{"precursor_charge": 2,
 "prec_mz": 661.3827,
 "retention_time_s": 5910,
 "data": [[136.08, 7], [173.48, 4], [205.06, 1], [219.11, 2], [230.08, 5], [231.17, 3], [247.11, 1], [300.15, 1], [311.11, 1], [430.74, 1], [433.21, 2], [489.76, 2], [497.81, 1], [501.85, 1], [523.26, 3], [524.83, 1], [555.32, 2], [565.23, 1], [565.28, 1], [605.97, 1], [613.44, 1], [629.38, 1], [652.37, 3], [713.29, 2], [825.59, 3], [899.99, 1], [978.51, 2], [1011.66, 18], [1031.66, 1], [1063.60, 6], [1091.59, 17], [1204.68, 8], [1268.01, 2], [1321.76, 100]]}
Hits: {"YM(ox)GELVRLILV": "99%"}
Molecular formula: C61H104N14O16S
Intensity explained: 85%
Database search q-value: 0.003
Source protein: Hexokinase-2 (HK2, P52789)
Species: Homo sapiens
Neutral mass: 1320.751 Da
Order taken from the database: Y1-M2, G3-E4, L5-V6
What each peak is: 231.17 -> y(2), 613.44 -> y(5), 825.59 -> y(7), 1011.66 -> y(9), 311.11 -> b(2), 433.21 -> b(7)++, 978.51 -> b(8), 489.76 -> b(8)++, 1091.59 -> b(9), 1204.68 -> b(10), 247.11 -> b(2)-CH4SO, 1063.60 -> a(9), 629.38 -> precursor-CH4SO++, 652.37 -> precursor-H2O++, 1321.76 -> precursor, 300.15 -> internal GEL, 136.08 -> immonium Y

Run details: Taxonomy: Homo sapiens. Sample details: run type: fraction series; strain: SK-N-MC expressing HLA-A*02:01; material: cells; health: Ewing sarcoma; treatment: untreated; extract: HLA class I peptides (bb7.2 immunoprecipitation); fraction: 8. No protease step here; the peptides were measured undigested. Instrument | Orbitrap Fusion.